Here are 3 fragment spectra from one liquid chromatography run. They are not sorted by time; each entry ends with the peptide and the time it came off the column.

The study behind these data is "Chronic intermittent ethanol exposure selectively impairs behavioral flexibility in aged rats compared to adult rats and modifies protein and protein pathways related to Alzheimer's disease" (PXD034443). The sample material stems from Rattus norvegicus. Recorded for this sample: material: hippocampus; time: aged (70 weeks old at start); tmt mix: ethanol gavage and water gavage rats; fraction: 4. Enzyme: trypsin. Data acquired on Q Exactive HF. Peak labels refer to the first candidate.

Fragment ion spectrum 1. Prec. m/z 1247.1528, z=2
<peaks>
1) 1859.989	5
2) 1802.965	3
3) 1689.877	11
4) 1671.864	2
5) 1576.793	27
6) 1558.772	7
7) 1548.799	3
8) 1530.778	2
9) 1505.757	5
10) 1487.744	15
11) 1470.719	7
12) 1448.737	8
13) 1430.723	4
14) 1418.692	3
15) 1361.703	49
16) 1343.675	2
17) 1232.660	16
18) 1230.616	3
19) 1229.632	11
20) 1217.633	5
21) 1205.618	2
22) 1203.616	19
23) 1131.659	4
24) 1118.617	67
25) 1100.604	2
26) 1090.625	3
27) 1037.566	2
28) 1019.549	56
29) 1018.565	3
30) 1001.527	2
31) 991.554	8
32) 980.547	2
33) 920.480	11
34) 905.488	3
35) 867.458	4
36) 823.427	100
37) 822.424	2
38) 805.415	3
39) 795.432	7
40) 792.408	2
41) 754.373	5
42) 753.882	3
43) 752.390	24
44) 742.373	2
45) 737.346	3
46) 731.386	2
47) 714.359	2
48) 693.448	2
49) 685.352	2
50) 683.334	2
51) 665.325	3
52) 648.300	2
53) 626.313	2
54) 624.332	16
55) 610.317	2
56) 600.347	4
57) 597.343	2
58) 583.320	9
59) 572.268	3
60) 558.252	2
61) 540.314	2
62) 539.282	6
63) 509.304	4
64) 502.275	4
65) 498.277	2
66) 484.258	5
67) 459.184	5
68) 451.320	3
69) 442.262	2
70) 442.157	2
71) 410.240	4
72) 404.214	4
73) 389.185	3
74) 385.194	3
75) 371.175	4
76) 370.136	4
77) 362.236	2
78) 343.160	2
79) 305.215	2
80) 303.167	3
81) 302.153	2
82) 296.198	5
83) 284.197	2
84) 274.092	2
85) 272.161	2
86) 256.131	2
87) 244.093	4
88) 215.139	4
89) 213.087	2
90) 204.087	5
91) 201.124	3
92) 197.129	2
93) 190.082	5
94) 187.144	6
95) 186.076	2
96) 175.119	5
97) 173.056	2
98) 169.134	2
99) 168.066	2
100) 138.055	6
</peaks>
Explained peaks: int. PV-CO at 169.134, y2-NH3 at 173.056, int. TL-CO at 187.144, y2 at 190.082, int. PV at 197.129, int. VT at 201.124, int. TL at 215.139, int. DQ at 244.093, int. TLG at 272.161, int. ILG at 284.197, int. PVV at 296.198, int. LGM at 302.153, y3 at 303.167, tag ion at 305.215, int. VNE at 343.160, b1 at 362.236, int. GMVT at 389.185, y4 at 404.214, int. PVVN at 410.240, b2 at 509.304, int. PVVNE at 539.282, b3 at 624.332, int. PVVNES at 626.313, b4 at 752.390, a5 at 795.432, b5-H2O at 805.415, b5 at 823.427, b6 at 920.480, a7 at 991.554, b7 at 1019.549, a8 at 1090.625, b8-H2O at 1100.604, b8 at 1118.617, b9 at 1232.660, b10 at 1361.703, b11-H2O at 1430.723, b11 at 1448.737, b12-H2O at 1487.744, b12 at 1505.757, a13 at 1548.799, b13-H2O at 1558.772, b13 at 1576.793, b14-H2O at 1671.864, b14 at 1689.877, b15 at 1802.965, b16 at 1859.989
Top hit: [TMTpro]-GFDQAPVVNESGAILGMVTLGN
Confidence: secure, 99%
Eluted at 106.0 min

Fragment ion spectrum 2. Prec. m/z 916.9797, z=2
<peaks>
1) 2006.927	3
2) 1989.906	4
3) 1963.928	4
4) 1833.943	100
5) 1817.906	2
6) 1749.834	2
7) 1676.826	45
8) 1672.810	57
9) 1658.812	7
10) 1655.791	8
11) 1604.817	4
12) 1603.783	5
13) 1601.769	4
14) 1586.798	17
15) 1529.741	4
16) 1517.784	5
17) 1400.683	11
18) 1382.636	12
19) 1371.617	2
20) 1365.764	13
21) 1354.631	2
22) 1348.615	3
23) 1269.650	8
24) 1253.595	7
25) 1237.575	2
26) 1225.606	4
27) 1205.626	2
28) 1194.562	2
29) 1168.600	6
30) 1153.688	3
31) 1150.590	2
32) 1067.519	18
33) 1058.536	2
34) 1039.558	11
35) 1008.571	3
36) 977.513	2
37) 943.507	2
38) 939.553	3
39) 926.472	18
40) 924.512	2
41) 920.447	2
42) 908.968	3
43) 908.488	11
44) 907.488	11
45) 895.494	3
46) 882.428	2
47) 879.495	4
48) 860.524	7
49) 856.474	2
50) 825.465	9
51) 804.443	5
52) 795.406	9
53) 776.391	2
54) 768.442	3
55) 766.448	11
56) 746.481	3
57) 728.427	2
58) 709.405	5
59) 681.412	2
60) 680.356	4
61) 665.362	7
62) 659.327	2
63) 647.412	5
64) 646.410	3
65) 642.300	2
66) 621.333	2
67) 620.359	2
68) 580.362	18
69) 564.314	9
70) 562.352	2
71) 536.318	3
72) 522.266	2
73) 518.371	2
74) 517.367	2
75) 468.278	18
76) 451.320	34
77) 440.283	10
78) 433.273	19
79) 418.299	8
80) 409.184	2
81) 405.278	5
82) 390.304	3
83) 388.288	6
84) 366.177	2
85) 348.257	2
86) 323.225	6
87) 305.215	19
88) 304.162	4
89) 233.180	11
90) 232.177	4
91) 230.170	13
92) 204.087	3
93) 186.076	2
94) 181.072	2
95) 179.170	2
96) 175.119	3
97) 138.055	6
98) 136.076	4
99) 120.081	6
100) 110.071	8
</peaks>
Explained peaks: tag ion at 305.215, a1 at 405.278, b1 at 433.273, y1 at 451.320, a2 at 536.318, y2-H2O at 562.352, b2 at 564.314, y2 at 580.362, b3 at 665.362, y3 at 766.448, b4-H2O at 776.391, a5 at 879.495, b5 at 907.488, b5 isotope at 908.488, y4 at 926.472, y5 at 1039.558, b6 at 1067.519, y6-H2O at 1150.590, y6 at 1168.600, a7 at 1225.606, b7 at 1253.595, y7 at 1269.650, b8 at 1382.636, y8 at 1400.683
Top hit: [TMTpro]-QMTELC[Carbamidomethyl]WEK[TMTpro]
Confidence: secure, 99%
Eluted at 68.2 min

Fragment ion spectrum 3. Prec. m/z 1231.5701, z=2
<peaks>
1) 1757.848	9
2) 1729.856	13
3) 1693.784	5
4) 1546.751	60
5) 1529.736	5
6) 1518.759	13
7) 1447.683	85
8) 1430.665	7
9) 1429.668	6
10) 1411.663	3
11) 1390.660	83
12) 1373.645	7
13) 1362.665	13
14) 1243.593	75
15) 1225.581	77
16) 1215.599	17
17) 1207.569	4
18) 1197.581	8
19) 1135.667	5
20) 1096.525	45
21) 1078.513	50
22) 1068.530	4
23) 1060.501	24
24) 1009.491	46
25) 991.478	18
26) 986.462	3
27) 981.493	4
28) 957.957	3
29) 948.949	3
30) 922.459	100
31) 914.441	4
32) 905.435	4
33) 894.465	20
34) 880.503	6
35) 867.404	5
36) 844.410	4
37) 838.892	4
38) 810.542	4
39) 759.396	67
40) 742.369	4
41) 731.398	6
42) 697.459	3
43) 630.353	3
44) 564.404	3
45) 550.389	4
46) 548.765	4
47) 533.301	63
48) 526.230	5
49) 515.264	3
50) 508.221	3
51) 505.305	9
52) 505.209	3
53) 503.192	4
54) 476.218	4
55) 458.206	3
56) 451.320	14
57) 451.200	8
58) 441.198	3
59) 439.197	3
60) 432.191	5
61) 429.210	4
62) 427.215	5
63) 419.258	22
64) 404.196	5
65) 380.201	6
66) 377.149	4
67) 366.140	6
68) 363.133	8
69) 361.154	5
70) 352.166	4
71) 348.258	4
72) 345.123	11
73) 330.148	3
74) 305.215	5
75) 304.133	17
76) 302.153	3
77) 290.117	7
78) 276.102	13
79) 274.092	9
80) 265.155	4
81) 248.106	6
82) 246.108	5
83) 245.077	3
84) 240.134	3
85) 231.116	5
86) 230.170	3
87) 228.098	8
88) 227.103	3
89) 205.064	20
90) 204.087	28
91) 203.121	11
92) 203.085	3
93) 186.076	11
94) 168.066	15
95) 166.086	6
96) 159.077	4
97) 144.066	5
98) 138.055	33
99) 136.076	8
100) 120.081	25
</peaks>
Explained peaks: imm. F at 120.081, imm. Y at 136.076, int. AS at 159.077, y1 at 166.086, int. AM at 203.085, int. MV-CO at 203.121, int. M[Oxidation]G at 205.064, int. PE at 227.103, int. ASS-H2O at 228.098, int. MV at 231.116, int. ASS at 246.108, y2 at 265.155, int. M[Oxidation]GA at 276.102, int. SAM at 290.117, int. AMV at 302.153, int. GVM[Oxidation] at 304.133, tag ion at 305.215, int. FFG at 352.166, int. GVM[Oxidation]G at 361.154, int. M[Oxidation]GAS at 363.133, int. SSAM at 377.149, b1 at 419.258, int. SFFG at 439.197, int. FGVM[Oxidation] at 451.200, a2 at 505.305, b2 at 533.301, b3 at 630.353, a4 at 731.398, b4-NH3 at 742.369, b4 at 759.396, a5 at 894.465, b5-NH3 at 905.435, b5 at 922.459, a6 at 981.493, b6-H2O at 991.478, b6 at 1009.491, a7 at 1068.530, b7-H2O at 1078.513, b7 at 1096.525, a8 at 1215.599, b8-H2O at 1225.581, b8 at 1243.593, a9 at 1362.665, b9-NH3 at 1373.645, b9 at 1390.660, b10-H2O at 1429.668, b10-NH3 at 1430.665, b10 at 1447.683, a11 at 1518.759, b11-NH3 at 1529.736, b11 at 1546.751, b12 at 1693.784, b14-CH4SO at 1757.848
Top hit: [TMTpro]-NNPEYSSFFGVM[Oxidation]GASSAMVF
Confidence: probable, 85%
Lower-ranked matches: [TMTpro]-NNPEYSSFFGVMGASSAM[Oxidation]VF (outside chance, 15%)
Eluted at 103.1 min